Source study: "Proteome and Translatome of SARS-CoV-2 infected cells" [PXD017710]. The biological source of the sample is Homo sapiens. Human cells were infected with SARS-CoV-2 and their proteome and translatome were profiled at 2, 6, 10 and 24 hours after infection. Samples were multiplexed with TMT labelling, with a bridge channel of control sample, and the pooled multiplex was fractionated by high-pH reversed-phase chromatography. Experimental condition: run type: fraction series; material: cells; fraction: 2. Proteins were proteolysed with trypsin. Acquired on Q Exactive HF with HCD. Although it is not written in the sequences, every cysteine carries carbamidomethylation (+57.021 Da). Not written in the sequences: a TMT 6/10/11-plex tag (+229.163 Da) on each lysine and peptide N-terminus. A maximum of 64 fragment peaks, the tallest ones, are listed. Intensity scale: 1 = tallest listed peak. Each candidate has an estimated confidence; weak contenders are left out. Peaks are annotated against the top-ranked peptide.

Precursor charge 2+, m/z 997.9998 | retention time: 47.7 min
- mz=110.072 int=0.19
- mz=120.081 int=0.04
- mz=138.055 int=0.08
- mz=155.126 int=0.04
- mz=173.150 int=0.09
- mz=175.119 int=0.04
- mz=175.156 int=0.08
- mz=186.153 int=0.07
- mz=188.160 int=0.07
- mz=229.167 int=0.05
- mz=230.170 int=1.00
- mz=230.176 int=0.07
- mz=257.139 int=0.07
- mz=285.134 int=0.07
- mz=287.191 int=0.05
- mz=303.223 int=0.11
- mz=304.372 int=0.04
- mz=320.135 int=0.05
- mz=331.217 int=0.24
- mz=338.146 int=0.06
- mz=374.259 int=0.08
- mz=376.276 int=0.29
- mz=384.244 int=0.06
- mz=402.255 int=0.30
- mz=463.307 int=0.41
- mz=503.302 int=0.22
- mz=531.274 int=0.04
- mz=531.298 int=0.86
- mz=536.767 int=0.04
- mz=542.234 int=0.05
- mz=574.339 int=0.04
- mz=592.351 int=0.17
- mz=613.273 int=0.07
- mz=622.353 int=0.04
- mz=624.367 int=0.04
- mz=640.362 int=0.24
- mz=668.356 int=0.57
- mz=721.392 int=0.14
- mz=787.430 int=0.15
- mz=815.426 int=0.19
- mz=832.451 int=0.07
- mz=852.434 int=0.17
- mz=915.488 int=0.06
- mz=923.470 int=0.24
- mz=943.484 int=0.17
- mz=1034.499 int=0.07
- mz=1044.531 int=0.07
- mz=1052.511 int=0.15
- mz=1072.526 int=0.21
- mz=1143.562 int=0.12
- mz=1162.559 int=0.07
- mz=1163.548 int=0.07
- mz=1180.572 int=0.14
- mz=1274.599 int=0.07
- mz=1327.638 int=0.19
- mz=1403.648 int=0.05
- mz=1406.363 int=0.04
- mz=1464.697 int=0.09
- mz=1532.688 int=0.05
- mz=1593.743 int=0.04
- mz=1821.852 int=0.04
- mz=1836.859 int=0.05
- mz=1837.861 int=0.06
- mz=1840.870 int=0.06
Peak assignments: 376.276 y1 +K; 463.307 y2 +S; 592.351 y3 +E; 721.392 y4 +E; 852.434 y5 +M; 923.470 y6 +A; 1052.511 y7 +E; 1180.572 y8 +Q; 1327.638 y9 +F; 1464.697 y10 +H; 1593.743 y11 +E; 331.217 b1 +T; 402.255 b2 +A; 531.298 b3 +E; 668.356 b4 +H; 815.426 b5 +F; 943.484 b6 +Q; 1072.526 b7 +E; 536.767 b7^2; 1143.562 b8 +A; 1274.599 b9 +M; 1403.648 b10 +E; 1532.688 b11 +E; 574.339 y3-H2O; 1034.499 y7-H2O; 1162.559 y8-H2O; 1163.548 y8-NH3; 384.244 b2-H2O; 303.223 a1; 374.259 a2; 503.302 a3; 640.362 a4; 787.430 a5; 915.488 a6; 1044.531 a7; 257.139 internal HF-CO; 285.134 internal HF; 320.135 internal AEH-H2O; 338.146 internal AEH; 542.234 internal EHFQ; 110.072 H immonium; 120.081 F immonium; 230.170 cleaved tag
Top candidate: TAEHFQEAMEESK, 99%
Modified residues: only the fixed ones; Molecular formula: C80[13C]8H137N19[15N]2O29S; Monoisotopic mass: 1993.9821 Da; Mass error: +1.5 ppm; Intensity explained: 87%; Backbone bonds with an ion: 12 of 12; From protein: 45 kDa calcium-binding protein (SDF4, Q9BRK5); Residues: 131-143; Stretches of unproven order: none